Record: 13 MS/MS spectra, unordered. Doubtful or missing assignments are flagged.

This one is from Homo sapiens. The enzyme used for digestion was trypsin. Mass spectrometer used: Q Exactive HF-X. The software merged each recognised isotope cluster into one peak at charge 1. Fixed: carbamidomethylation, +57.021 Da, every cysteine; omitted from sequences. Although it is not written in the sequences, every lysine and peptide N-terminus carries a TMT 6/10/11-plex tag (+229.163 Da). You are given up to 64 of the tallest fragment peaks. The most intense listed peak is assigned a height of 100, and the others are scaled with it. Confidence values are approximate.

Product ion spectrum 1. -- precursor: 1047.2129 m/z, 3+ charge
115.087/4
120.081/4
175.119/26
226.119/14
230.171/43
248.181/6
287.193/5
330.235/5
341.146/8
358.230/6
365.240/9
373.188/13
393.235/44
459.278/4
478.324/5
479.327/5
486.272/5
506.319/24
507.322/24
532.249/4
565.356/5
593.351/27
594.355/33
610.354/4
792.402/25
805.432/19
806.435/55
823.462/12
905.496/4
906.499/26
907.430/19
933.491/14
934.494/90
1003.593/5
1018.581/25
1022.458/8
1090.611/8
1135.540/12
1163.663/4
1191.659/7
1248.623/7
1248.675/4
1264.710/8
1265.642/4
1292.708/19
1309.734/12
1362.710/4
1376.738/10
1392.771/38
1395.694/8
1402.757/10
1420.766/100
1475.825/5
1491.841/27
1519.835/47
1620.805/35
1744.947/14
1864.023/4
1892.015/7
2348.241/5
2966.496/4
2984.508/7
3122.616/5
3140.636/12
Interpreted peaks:
175.119: y1 +R
532.249: y4 +QND
792.402: y6 +FI
907.430: y7 +D
1022.458: y8 +D
1135.540: y9 +L
1248.623: y10 +I
1395.694: y11 +F
1620.805: y13 +PQ
287.193: b1 +G
358.230: b2 +A
459.278: b3 +T
1090.611: b7
1191.659: b8 +T
1292.708: b9 +T
1420.766: b10 +Q
1519.835: b11 +V
1744.947: b13 +PQ
1892.015: b14 +F
2348.241: b18
1402.757: b10-H2O
330.235: a2
1163.663: a8
1264.710: a9
1392.771: a10
1491.841: a11
1864.023: a14
373.188: internal PQF
486.272: internal PQFI
120.081: Imm-F
230.171: tag ion
Candidate: GATGCGKTTQVPQFILDDFIQNDR
Certainty: firm, 99%
Molecular formula: C131[13C]8H221N35[15N]2O43S; Organism: Homo sapiens; Observed mass: 3138.617 Da

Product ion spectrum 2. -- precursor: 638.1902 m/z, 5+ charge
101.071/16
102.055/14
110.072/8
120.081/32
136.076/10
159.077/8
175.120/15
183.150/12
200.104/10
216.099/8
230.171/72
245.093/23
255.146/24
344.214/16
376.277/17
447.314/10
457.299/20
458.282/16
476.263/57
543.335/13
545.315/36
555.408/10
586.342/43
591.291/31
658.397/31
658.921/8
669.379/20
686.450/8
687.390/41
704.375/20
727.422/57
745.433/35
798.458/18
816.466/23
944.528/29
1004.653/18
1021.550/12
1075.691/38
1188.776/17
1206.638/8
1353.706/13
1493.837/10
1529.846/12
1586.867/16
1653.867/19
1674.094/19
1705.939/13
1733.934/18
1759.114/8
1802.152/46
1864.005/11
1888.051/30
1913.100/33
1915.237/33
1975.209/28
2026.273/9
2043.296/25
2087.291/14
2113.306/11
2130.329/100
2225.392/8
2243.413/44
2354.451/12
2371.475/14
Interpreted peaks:
376.277: y1 +K
447.314: y2 +A
1004.653: y5 +AKE
1075.691: y6 +A
1188.776: y7 +L
658.921: y8^2+ +Q
1674.094: y9 +K
1802.152: y10 +Q
1915.237: y11 +L
2043.296: y12 +Q
2130.329: y13 +S
2243.413: y14 +L
2371.475: y15 +Q
458.282: b2 +ID
545.315: b3 +S
658.397: b4 +L
745.433: b5 +S
816.466: b6 +A
944.528: b7 +Q
2026.273: y12-NH3
2113.306: y13-NH3
2225.392: y14-H2O
2354.451: y15-NH3
727.422: b5-H2O
798.458: b6-H2O
159.077: internal SA
200.104: internal AQ
216.099: internal SQ
101.071: Imm-Q
102.055: Imm-E
230.171: tag ion
Candidate: IDSLSAQLSQLQKQLAAKEAK
Certainty: firm, 99%
Molecular formula: C130[13C]16H252N32[15N]4O41; Organism: Homo sapiens; Observed mass: 3185.915 Da

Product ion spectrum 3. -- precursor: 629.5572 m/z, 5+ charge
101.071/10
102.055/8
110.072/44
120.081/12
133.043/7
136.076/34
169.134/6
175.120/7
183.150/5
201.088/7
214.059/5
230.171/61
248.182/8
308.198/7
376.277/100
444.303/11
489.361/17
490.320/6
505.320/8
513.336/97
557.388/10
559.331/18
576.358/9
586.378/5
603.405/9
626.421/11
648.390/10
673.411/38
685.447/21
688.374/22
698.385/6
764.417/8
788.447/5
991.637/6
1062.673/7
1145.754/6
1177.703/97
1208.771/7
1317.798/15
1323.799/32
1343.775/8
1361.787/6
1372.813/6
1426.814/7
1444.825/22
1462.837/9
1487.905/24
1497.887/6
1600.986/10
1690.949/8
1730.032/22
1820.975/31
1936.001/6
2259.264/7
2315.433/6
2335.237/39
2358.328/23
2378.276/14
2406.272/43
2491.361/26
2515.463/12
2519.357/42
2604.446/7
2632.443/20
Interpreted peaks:
376.277: y1 +K
513.336: y2 +H
626.421: y3 +L
1208.771: y8
1323.799: y9 +D
444.303: b2 +TI
559.331: b3 +D
688.374: b4 +E
1372.813: b8
1820.975: b12
1936.001: b13 +D
586.378: internal VEK
685.447: internal VVEK
102.055: Imm-E
110.072: Imm-H
120.081: Imm-F
230.171: tag ion
Candidate: TIDEVVEKGFEDDRIEALLHK
Certainty: good, 90%
Molecular formula: C132[13C]12H234N31[15N]3O43; Organism: Homo sapiens; Observed mass: 3142.750 Da

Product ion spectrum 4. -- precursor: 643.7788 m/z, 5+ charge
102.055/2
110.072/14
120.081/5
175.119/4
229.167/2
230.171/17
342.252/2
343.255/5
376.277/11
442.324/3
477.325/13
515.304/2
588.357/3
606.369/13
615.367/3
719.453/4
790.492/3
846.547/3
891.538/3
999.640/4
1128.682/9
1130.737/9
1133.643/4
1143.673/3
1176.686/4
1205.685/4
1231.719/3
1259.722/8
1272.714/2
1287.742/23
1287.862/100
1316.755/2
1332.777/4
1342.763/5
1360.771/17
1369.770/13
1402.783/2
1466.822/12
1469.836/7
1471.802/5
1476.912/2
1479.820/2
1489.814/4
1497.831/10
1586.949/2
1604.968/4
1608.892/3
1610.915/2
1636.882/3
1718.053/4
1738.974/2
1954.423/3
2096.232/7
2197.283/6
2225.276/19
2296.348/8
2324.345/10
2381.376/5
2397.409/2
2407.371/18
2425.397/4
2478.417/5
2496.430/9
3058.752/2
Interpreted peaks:
376.277: y1 +K
477.325: y2 +T
606.369: y3 +E
719.453: y4 +I
790.492: y5 +A
891.538: y6 +T
1476.912: y9 +KEV
1604.968: y10 +Q
1718.053: y11 +L
343.255: b1 +L
999.640: b6
1128.682: b7 +E
1259.722: b8 +M
1360.771: b9 +T
1497.831: b10 +H
1610.915: b11 +L
1738.974: b12 +Q
2096.232: b13 +K
2225.276: b14 +E
2324.345: b15 +V
2425.397: b16 +T
2496.430: b17 +A
588.357: y3-H2O
1586.949: y10-H2O
1342.763: b9-H2O
1479.820: b10-H2O
2407.371: b16-H2O
2478.417: b17-H2O
1332.777: a9
1469.836: a10
2197.283: a14
2296.348: a15
2397.409: a16
615.367: internal QKE
102.055: Imm-E
110.072: Imm-H
230.171: tag ion
Candidate: LGGANKEMTHLQKEVTAIETK
Certainty: firm, 99%
Molecular formula: C130[13C]16H248N32[15N]4O41S; Organism: Homo sapiens; Observed mass: 3213.858 Da

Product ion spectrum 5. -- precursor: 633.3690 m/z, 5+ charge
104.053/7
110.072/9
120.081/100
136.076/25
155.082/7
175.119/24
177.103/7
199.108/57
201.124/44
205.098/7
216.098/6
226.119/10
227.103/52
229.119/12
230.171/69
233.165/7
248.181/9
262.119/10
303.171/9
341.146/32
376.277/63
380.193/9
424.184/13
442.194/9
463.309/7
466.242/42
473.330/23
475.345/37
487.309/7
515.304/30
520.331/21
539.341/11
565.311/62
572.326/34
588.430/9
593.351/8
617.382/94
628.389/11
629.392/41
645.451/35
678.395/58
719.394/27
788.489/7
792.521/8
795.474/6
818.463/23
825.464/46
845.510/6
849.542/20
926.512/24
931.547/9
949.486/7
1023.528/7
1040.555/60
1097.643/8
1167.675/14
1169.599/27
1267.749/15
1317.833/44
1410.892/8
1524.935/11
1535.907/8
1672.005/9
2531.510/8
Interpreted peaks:
376.277: y1 +K
463.309: y2 +S
520.331: y3 +G
617.382: y4 +P
572.326: b3 +IND
719.394: b4 +F
818.463: b5 +V
931.547: b6 +L
380.193: internal PGPQ
788.489: internal PYKVA
120.081: Imm-F
136.076: Imm-Y
230.171: tag ion
Candidate: INDFVLSPGPQPYKVAVYVPGSK
Certainty: good, 90%
Molecular formula: C141[13C]12H239N30[15N]3O38; Organism: Homo sapiens; Observed mass: 3161.809 Da

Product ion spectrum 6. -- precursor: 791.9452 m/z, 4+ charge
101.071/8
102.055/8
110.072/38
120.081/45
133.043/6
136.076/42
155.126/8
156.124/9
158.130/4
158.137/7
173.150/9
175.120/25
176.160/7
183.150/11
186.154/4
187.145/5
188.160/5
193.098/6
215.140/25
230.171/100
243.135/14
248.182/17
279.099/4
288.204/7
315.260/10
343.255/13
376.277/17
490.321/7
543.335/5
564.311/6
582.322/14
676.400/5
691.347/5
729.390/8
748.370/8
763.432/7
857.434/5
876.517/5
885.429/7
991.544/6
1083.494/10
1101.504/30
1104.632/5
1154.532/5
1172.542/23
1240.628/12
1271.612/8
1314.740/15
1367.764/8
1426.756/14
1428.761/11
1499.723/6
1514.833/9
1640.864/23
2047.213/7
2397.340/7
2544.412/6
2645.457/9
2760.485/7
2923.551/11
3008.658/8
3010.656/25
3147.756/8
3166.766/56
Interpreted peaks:
376.277: y1 +K
2047.213: y12
343.255: b1 +I
543.335: b3 +AE
315.260: a1
101.071: Imm-Q
102.055: Imm-E
133.043: Imm-C(cam)
230.171: tag ion
Candidate: IAECSSQLAEEEEKAKNLAK
Certainty: tentative, 60%
Observed mass: 3163.752 Da

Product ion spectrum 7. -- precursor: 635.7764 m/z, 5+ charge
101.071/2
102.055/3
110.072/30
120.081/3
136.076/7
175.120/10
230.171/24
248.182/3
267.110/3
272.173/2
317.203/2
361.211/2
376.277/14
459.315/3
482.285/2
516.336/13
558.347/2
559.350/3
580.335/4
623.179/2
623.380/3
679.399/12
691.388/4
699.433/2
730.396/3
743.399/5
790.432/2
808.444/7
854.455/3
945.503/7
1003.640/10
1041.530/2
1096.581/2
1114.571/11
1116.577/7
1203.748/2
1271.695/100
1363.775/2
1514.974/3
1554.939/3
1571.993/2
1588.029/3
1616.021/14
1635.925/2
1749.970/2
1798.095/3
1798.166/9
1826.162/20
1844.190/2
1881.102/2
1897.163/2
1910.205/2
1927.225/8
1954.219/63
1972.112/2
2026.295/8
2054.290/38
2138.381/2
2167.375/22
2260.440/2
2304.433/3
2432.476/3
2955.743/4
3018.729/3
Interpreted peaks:
376.277: y1 +K
580.335: y3 +GM[Oxidation]
743.399: y4 +Y
361.211: b1 +M
1003.640: b5
1514.974: b8 +PGK
1616.021: b9 +T
1826.162: b11 +PI
1954.219: b12 +Q
2432.476: b16
459.315: y2-CH4SO
516.336: y3-CH4SO
679.399: y4-CH4SO
808.444: y5-CH4SO
945.503: y6-CH4SO
1588.029: a9
1798.166: a11
101.071: Imm-Q
102.055: Imm-E
110.072: Imm-H
136.076: Imm-Y
230.171: tag ion
Candidate: MITAKPGKTPIQVLHEYGM[Oxidation]K
Certainty: good, 90%
Molecular formula: C133[13C]16H248N30[15N]4O36S2; Organism: Homo sapiens; Observed mass: 3173.846 Da

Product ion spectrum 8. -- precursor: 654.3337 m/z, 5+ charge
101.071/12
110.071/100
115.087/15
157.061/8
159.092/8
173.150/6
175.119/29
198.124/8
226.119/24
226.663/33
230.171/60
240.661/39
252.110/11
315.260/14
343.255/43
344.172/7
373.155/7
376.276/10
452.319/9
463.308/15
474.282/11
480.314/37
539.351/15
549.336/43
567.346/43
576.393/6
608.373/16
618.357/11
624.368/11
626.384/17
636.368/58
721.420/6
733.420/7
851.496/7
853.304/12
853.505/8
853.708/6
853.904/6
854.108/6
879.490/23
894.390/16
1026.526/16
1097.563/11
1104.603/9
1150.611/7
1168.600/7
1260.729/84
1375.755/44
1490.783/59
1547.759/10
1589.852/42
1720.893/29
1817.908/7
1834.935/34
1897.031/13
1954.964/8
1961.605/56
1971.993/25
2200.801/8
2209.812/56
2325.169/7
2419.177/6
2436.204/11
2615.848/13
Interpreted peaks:
175.119: y1 +R
474.282: y3 +IW
1260.729: y9
1375.755: y10 +D
1490.783: y11 +D
1589.852: y12 +V
1720.893: y13 +M
1834.935: y14 +N
1971.993: y15 +H
343.255: b1 +L
480.314: b2 +H
240.661: b2^2+
567.346: b3 +S
879.490: b6 +SPQ
1026.526: b7 +M[Oxidation]
1097.563: b8 +A
1168.600: b9 +A
1547.759: b12 +QHN
344.172: y2-NH3
1817.908: y14-NH3
1954.964: y15-NH3
2325.169: y19-CH4SO
549.336: b3-H2O
636.368: b4-H2O
733.420: b5-H2O
1104.603: b9-CH4SO
315.260: a1
452.319: a2
539.351: a3
851.496: a6
198.124: internal PQ-CO
226.119: internal PQ
252.110: internal HN
373.155: internal PQM[Oxidation]
101.071: Imm-Q
110.071: Imm-H
159.092: Imm-W
230.171: tag ion
Candidate: LHSSPQM[Oxidation]AAQHNMVDDGSGKVEIWR
Certainty: firm, 99%
Molecular formula: C134[13C]8H225N39[15N]2O43S2; Organism: Homo sapiens; Observed mass: 3266.632 Da

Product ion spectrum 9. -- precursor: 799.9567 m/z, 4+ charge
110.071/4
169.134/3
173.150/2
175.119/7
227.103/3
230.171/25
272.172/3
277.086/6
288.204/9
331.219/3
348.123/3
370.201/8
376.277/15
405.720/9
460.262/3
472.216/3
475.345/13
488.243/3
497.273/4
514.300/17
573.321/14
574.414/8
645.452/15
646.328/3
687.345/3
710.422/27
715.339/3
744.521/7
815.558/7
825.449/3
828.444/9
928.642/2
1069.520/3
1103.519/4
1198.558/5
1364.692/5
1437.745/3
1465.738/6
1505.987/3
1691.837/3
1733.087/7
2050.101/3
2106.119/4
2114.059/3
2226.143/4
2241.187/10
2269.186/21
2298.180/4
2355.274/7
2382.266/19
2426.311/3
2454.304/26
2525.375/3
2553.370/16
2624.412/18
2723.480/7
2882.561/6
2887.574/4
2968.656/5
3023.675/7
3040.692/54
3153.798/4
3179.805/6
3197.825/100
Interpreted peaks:
376.277: y1 +K
475.345: y2 +V
574.414: y3 +V
645.452: y4 +A
744.521: y5 +V
815.558: y6 +A
928.642: y7 +L
1505.987: y10 +KGY
331.219: b1 +T
460.262: b2 +E
646.328: b4 +GE
1364.692: b8
1465.738: b9 +T
1691.837: b11 +PE
2106.119: b13 +KG
2269.186: b14 +Y
2382.266: b15 +L
1437.745: a9
2241.187: a14
230.171: tag ion
Candidate: TEGESCKNTPEKGYLAVAVVK
Certainty: firm, 99%
Molecular formula: C130[13C]16H242N30[15N]4O42S; Organism: Bos taurus; Observed mass: 3195.798 Da

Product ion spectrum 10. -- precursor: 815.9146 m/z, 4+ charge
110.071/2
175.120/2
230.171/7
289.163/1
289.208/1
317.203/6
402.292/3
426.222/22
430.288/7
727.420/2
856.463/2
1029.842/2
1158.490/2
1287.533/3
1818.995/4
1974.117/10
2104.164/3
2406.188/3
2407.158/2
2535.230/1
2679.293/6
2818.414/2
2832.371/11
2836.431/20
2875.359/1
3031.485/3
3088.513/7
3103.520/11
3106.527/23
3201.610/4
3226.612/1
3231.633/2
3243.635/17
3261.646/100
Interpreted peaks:
175.120: y1 +R
289.163: y3 +GG
426.222: y4 +H
1158.490: y13
1287.533: y14 +E
317.203: b1 +S
430.288: b2 +L
727.420: b5 +PAE
856.463: b6 +E
1974.117: b13
2818.414: b23-NH3
289.208: a1
402.292: a2
110.071: Imm-H
230.171: tag ion
Candidate: SLPAEEGSSGKKDEGGGGSSSQDHGGR
Certainty: good, 90%
Molecular formula: C124[13C]12H221N38[15N]3O51; Organism: Homo sapiens; Observed mass: 3259.629 Da

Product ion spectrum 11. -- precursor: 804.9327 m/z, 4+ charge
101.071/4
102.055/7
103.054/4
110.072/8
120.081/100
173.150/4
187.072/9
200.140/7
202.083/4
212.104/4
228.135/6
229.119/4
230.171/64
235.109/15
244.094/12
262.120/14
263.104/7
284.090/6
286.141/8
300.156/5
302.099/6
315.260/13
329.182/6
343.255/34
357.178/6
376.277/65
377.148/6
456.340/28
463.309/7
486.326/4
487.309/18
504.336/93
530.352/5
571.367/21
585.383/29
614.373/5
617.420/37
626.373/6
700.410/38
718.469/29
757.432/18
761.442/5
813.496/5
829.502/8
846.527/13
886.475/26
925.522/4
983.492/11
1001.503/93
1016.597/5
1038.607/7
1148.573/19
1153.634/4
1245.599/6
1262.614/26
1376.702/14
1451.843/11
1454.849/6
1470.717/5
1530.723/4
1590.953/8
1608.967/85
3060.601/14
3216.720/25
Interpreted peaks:
1470.717: y10
614.373: b4
761.442: b5 +F
3216.720: prec
101.071: Imm-Q
102.055: Imm-E
120.081: Imm-F
230.171: tag ion
Candidate: AAELFVETIAKDAYCCAQQGKR
Certainty: tentative, 60%
Also possible: LRGHRETAAFLETPASLSDSWAQSK [speculative, 5%]
The evidence is split between these peptides.
Observed mass: 3215.702 Da

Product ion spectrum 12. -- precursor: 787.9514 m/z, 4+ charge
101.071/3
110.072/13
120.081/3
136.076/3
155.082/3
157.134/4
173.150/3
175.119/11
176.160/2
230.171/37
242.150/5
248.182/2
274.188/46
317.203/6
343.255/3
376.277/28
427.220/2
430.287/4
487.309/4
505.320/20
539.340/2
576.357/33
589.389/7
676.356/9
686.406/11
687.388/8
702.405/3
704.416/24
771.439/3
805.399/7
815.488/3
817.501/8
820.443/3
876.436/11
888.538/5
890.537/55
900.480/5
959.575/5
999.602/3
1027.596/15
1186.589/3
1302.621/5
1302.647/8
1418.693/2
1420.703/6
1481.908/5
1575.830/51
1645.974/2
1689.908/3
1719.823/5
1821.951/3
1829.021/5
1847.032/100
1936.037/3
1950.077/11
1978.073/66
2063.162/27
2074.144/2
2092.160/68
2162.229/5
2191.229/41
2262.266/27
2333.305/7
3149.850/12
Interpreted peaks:
376.277: y1 +K
505.320: y2 +E
576.357: y3 +A
704.416: y4 +Q
817.501: y5 +I
888.538: y6 +A
959.575: y7 +A
890.537: b4
1027.596: b5 +H
1481.908: b7 +PK
1847.032: b10 +YSD
1978.073: b11 +M
487.309: y2-H2O
686.406: y4-H2O
687.388: y4-NH3
1829.021: b10-H2O
2074.144: b12-NH3
999.602: a5
1950.077: a11
242.150: internal IQ
820.443: internal PKYSD
101.071: Imm-Q
110.072: Imm-H
136.076: Imm-Y
230.171: tag ion
Candidate: KSTDHPKYSDMIVAAIQAEK
Certainty: firm, 98%
Molecular formula: C129[13C]16H238N30[15N]4O40S; Organism: Homo sapiens; Observed mass: 3147.776 Da

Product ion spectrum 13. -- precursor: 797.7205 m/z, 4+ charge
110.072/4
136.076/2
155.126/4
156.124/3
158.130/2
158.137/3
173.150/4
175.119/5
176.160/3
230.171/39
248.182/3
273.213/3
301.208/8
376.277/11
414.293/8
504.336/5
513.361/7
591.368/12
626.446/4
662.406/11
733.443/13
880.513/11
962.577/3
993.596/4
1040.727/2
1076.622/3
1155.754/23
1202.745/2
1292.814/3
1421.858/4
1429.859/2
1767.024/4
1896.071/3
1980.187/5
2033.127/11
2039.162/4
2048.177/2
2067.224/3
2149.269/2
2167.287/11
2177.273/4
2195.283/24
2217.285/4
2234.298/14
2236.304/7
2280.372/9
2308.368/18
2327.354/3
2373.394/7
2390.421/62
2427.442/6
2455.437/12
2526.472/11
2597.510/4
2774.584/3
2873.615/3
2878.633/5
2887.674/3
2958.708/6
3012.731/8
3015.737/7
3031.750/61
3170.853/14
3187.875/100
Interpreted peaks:
376.277: y1 +K
504.336: y2 +Q
591.368: y3 +S
662.406: y4 +A
733.443: y5 +A
880.513: y6 +F
993.596: y7 +L
1767.024: y12
1896.071: y13 +E
2033.127: y14 +H
2774.584: y19
2887.674: y20 +L
301.208: b1 +A
414.293: b2 +L
513.361: b3 +V
626.446: b4 +I
1040.727: b6 +GK
1155.754: b7 +D
1292.814: b8 +H
1421.858: b9 +E
1980.187: b12 +SKN
2067.224: b13 +S
2195.283: b14 +Q
2308.368: b15 +L
2455.437: b16 +F
2526.472: b17 +A
2597.510: b18 +A
2177.273: b14-H2O
273.213: a1
2167.287: a14
2280.372: a15
2427.442: a16
3187.875: prec
110.072: Imm-H
230.171: tag ion
Candidate: ALVIGKDHESKNSQLFAASQK
Certainty: firm, 99%
Molecular formula: C131[13C]16H243N33[15N]4O40; Organism: Homo sapiens; Observed mass: 3186.853 Da